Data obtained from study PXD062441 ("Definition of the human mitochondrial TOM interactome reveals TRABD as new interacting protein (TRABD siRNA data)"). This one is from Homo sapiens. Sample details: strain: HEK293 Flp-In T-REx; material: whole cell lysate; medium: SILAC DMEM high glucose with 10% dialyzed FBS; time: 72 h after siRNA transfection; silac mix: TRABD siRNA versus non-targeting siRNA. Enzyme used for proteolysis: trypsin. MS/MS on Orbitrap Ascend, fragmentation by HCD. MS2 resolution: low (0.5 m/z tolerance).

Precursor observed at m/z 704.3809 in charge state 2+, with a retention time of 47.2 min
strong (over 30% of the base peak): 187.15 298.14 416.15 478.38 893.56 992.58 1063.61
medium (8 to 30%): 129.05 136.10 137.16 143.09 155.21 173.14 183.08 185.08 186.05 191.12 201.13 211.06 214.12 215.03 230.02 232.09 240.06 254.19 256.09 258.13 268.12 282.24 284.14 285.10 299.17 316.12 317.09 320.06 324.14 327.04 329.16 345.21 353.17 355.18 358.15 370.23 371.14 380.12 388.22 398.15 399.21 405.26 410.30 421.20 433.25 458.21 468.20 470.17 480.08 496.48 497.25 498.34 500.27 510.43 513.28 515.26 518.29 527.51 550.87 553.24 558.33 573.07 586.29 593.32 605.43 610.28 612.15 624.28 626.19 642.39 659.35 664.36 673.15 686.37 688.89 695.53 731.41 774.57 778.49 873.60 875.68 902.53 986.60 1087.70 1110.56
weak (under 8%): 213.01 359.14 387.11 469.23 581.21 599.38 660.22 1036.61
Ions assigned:
y1-H2O+ 137.16
y1+ 155.21
b3-H2O+ 214.12
b3+ 232.09
y2+ 268.12
b4+ 345.21
a5+ 388.22
b5-H2O+ 398.15
b5+ 416.15
y4+ 478.38
b6+ 515.26
y5+ 593.32
y6+ 664.36
prec-H2O++ 695.53
y7+ 778.49
y8+ 893.56
y9+ 992.58
y10+ 1063.61
Top hit: SGSLAVDNADPILK[Label:13C(6)15N(2)] [confident, 99%]
Precursor mass error: -1.7 ppm
Backbone bonds with an ion: 10 of 13
From protein: Glycogen debranching enzyme (AGL, P35573)
Species: Homo sapiens